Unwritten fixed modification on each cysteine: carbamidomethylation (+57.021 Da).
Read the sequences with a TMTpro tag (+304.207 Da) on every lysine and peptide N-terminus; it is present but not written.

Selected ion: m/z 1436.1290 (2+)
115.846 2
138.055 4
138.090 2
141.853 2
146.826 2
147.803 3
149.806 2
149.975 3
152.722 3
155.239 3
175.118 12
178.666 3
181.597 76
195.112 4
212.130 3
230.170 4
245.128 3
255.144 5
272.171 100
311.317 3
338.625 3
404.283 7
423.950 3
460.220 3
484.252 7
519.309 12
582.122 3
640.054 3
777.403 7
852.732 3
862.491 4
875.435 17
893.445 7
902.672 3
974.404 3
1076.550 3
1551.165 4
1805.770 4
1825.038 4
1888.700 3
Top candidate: VDGSNLEGGS(+79.97)QQGPST(+79.97)PPNTPDPR
Assignment confidence: 35%
Close rivals: VDGSNLEGGSQQGPS(+79.97)T(+79.97)PPNTPDPR, 20%; VDGSNLEGGSQQGPST(+79.97)PPNT(+79.97)PDPR, 10%; VDGSNLEGGS(+79.97)QQGPSTPPNT(+79.97)PDPR, 10%; other, 25%
Precursor neutral mass: 2870.243 Da
Ion assignments under the best match:
175.118  y1
195.112  PP internal
255.144  y2-NH3
272.171  y2
404.283  b1
484.252  y4
519.309  b2
777.403  b5
875.435  y8-H2O
893.445  y8
1076.550  b8

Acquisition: Sample organism: Mus musculus. Conditions of this sample: strain: Collaborative Cross strains (mixed in multiplex); material: heart; treatment: fasted 6 hours; extract: Fe-NTA phosphopeptide enrichment; multiplexed samples: male and female mice of 58 Collaborative Cross strains plus pooled reference. Digestion: trypsin. Fragmentation used: HCD.